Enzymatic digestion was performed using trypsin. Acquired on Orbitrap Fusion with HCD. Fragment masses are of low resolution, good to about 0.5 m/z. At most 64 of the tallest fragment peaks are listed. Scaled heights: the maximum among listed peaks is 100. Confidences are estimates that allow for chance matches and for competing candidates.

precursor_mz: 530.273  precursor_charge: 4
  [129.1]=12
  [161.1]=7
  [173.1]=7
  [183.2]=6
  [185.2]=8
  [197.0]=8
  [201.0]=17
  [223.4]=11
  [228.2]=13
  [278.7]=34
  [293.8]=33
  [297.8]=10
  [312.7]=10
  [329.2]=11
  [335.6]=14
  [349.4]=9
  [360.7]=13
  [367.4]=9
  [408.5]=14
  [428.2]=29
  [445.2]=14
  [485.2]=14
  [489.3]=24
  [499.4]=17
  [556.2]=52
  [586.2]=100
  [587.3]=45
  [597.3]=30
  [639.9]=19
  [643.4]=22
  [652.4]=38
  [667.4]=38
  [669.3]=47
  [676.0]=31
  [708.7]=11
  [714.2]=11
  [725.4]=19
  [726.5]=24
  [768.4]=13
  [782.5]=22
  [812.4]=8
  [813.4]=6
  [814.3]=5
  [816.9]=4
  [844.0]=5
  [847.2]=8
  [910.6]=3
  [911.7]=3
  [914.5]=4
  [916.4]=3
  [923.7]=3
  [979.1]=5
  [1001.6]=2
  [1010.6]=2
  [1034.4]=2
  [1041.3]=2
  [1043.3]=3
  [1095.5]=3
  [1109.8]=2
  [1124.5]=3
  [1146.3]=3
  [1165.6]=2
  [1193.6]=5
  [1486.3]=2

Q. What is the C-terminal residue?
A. It is arginine (R).

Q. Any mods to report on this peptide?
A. Yes, list oxidation on M17.

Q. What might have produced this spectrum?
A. AGKLDAFIYDAAVLNYM[Oxidation]AR 0.95

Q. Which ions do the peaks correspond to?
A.
197.0	y3++ +M[Oxidation]AR
335.6	y5++ +NY
708.7	y12++
485.2	b5
408.5	b8++ +AFI
1165.6	b11 +YDA
725.4	b14++ +AVL
228.2	y2-H2O
129.1	b2 or b3++
278.7	b6++ or y4++
556.2	y4 or b6

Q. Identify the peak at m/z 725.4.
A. The peak at m/z 725.4 is the ion b14++, which here means the first 14 residues (AGKLDAFIYDAAVL), charge 2+.